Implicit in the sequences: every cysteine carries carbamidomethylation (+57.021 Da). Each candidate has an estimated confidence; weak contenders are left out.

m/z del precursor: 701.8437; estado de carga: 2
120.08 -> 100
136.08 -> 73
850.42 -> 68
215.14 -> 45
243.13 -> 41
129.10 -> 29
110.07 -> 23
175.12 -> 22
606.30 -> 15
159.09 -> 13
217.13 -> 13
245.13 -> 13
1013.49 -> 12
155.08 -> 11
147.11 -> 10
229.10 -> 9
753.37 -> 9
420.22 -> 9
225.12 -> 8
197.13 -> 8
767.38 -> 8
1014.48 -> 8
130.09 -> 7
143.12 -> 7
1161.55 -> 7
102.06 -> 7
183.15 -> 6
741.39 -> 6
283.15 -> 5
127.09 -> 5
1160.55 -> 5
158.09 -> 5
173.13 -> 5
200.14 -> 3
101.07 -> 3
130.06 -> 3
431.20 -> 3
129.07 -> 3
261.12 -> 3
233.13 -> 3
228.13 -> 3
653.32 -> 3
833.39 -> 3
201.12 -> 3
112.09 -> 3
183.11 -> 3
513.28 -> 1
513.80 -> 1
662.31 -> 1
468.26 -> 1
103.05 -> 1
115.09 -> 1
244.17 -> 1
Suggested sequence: ELFYPFWTSGR
Match confidence: 99%
PTMs: none | Theoretical neutral mass: 1401.6717 Da | Mass error: +0.8 ppm | Intensity explained: 73% | Backbone bonds with an ion: 7 of 10 | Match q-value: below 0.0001 | Precursor neutral mass: 1401.673 Da | Residues the ladder does not order: E1-L2, T8-G10
Matched peaks:
102.06 a1
112.09 Imm-R-17
120.08 Imm-F
136.08 Imm-Y
158.09 y1-17
159.09 Imm-W
175.12 y1
215.14 a2
217.13 internal-PF-28
225.12 b2-18
233.13 internal-YP-28
243.13 b2
245.13 internal-PF
261.12 internal-YP
420.22 y4
431.20 internal-PFW
606.30 y5
753.37 y6
833.39 y7-17
850.42 y7
1013.49 y8
1160.55 y9
1161.55 y9 isotope

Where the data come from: Species sampled: Arabidopsis thaliana. Conditions of this sample: strain: Col-0; material: roots; treatment: naphthyl acetic acid; dose: 5 µM; time: 3 days after treatment (17 days growth); medium: 0.3x Murashige and Skoog, 1% sucrose, liquid; extract: anti-GFP co-immunoprecipitation of crosslinked microsomes. Proteolytic enzyme: trypsin. Data acquired on Q Exactive.